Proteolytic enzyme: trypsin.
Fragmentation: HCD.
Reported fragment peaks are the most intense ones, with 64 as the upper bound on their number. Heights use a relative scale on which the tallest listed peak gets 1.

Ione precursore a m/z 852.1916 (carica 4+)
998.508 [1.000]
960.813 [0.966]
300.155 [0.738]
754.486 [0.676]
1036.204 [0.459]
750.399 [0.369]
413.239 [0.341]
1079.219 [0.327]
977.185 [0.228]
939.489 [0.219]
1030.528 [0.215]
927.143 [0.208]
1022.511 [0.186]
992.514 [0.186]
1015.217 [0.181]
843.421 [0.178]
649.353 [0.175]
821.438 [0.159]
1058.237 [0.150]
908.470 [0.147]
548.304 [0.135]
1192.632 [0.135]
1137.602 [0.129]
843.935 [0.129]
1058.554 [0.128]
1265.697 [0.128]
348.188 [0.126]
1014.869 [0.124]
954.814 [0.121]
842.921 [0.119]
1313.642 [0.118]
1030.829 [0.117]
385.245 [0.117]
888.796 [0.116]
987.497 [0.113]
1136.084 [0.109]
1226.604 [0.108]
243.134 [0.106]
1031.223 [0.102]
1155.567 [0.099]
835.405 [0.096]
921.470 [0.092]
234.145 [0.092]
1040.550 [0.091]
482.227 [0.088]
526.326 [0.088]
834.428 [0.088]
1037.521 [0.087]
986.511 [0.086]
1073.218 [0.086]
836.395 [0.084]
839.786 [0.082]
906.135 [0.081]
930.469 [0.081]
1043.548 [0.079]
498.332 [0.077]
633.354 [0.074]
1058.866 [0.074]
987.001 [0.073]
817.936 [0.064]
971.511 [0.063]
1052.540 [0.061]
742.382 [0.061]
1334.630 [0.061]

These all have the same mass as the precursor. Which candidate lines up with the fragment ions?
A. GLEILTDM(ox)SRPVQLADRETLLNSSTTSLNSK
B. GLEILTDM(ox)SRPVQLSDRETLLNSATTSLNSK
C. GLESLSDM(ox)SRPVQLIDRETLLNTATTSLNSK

GLEILTDM(ox)SRPVQLSDRETLLNSATTSLNSK (B). Matched b and y ion counts: 16 for A, 22 for B and 9 for C.

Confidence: 99%
What each peak is: 234.145 [y2], 243.134 [int LE], 300.155 [b3], 348.188 [y3], 385.245 [a4], 413.239 [b4], 498.332 [a5], 526.326 [b5], 548.304 [y5], 649.353 [y6], 750.399 [y7], 817.936 [y15^2+], 821.438 [y8], 839.786 [y23^3+], 888.796 [y24^3+], 908.470 [y9], 927.143 [y25^3+], 960.813 [y26^3+], 998.508 [y27^3+], 1022.511 [y10], 1030.528 [y19-H2O^2+], 1036.204 [y28^3+], 1079.219 [y29^3+], 1136.084 [b20^2+], 1137.602 [y21^2+], 1192.632 [b21^2+]